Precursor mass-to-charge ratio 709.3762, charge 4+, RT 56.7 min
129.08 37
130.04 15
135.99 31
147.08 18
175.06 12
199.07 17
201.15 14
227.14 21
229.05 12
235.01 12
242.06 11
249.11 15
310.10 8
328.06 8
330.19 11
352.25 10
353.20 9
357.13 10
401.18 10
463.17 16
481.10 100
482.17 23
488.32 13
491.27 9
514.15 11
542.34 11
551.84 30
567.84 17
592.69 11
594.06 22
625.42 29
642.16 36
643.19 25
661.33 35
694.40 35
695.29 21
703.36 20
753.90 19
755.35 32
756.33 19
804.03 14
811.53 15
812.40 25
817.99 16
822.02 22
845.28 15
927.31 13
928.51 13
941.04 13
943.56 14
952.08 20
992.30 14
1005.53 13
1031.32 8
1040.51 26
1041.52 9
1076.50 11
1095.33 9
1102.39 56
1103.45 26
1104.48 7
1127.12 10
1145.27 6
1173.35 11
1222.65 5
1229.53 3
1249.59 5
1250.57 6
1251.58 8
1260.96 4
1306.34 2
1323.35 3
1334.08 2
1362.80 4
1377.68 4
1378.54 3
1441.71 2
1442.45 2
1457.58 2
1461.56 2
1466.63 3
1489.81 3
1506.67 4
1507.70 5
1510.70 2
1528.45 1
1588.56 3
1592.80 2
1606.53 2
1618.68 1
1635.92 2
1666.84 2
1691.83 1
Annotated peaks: 1102.39 -> y9+, 129.08 -> y1-H2O+, 642.16 -> b6+, 694.40 -> y17+++, 755.35 -> b7+, 135.99 -> imm. Y, 551.84 -> y9++, 625.42 -> y10++, 1040.51 -> y17++, 1103.45 -> y9+ 13C, 756.33 -> b7+ 13C, 753.90 -> y12++, 147.08 -> y1+, 992.30 -> y16++, 1005.53 -> y8+, 927.31 -> y15++, 229.05 -> b4++, 242.06 -> b2+, 514.15 -> b5+, 357.13 -> y3-NH3+ or y6++, 352.25 -> b3-H2O+, 491.27 -> b9++, 1249.59 -> y10+, 1377.68 -> y11+, 1506.67 -> y12+, 1229.53 -> b11+, 1378.54 -> y11+ 13C, 1457.58 -> b13+
Top candidate: KLQSGQLPETFVEQFPYETHTVKK - confident
PTMs: none; Chemical formula: C130H200N32O39; Error: +3.8 ppm; Protein's organism: Xenopus laevis; Order not shown by the fragments: K1-L2, Q3-S4, T10-F11, Y17-K23

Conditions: The sample was taken from Xenopus laevis. Sample conditions: material: egg extract; extract: biotinylated H3.3 N-terminal tail peptide pull-down, streptavidin beads. Protease used: trypsin. Fragmentation: HCD; instrument: Orbitrap Fusion. Fragment tolerance: 0.5 m/z.